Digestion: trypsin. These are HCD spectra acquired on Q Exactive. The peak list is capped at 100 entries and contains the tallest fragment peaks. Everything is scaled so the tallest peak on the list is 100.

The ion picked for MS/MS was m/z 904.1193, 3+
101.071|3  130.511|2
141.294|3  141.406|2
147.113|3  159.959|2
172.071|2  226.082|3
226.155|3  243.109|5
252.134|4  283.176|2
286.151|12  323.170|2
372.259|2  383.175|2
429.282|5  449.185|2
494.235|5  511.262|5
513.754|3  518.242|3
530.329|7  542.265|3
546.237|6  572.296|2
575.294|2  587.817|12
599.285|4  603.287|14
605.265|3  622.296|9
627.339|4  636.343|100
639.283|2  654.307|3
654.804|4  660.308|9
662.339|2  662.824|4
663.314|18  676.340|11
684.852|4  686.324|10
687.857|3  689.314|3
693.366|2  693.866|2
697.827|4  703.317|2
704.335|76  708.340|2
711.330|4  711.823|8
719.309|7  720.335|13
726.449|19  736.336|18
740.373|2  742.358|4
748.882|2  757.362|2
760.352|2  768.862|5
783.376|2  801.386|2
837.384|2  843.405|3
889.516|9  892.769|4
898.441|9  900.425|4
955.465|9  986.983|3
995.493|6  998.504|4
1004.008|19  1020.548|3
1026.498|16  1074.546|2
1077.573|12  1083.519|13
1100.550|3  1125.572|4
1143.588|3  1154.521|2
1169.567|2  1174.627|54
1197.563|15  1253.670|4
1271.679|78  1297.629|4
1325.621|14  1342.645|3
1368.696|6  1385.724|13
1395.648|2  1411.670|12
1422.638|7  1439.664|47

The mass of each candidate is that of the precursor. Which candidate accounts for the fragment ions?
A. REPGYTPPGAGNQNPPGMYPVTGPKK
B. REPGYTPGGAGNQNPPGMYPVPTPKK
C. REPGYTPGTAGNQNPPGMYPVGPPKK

Selected: A, REPGYTPPGAGNQNPPGMYPVTGPKK. Count of matched b and y ions: 32 for A, 8 for B and 8 for C.

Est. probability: 99%
Labelled peaks: 101.071 [Q immonium], 147.113 [y1], 172.071 [internal-GN], 226.155 [internal-PK], 243.109 [internal-NQ], 252.134 [internal-PPG], 283.176 [internal-GPK], 286.151 [b2], 323.170 [internal-PPGA], 372.259 [y3], 383.175 [internal-PPGM], 429.282 [y4], 449.185 [internal-PGMY], 494.235 [internal-PPGAGN], 513.754 [b10^2], 530.329 [y5], 542.265 [b11^2], 546.237 [internal-PPGMY], 575.294 [a5], 587.817 [y11^2], 599.285 [b12^2], 603.287 [b5], 627.339 [y12-18^2], 636.343 [y12^2], 654.307 [b13-18^2], 654.804 [b13-17^2], 663.314 [b13^2], 676.340 [a6], 684.852 [y13-17^2], 686.324 [b6-18], 693.366 [y13^2], 693.866 [y13^2+i], 704.335 [b6], 711.330 [b14-18^2], 711.823 [b14-17^2], 720.335 [b14^2], 726.449 [y7], 748.882 [y14-17^2], 760.352 [b15-17^2], 768.862 [b15^2], 783.376 [b7-18], 801.386 [b7], 837.384 [b17-17^2], 889.516 [y8], 898.441 [b8], 955.465 [b9], 995.493 [y20-17^2], 998.504 [a10], 1004.008 [y20^2], 1020.548 [y9], 1026.498 [b10], 1077.573 [y10], 1083.519 [b11], 1169.567 [a12], 1174.627 [y11], 1197.563 [b12], 1253.670 [y12-18], 1271.679 [y12], 1297.629 [a13], 1325.621 [b13], 1368.696 [y13-17], 1385.724 [y13], 1411.670 [a14], 1422.638 [b14-17], 1439.664 [b14]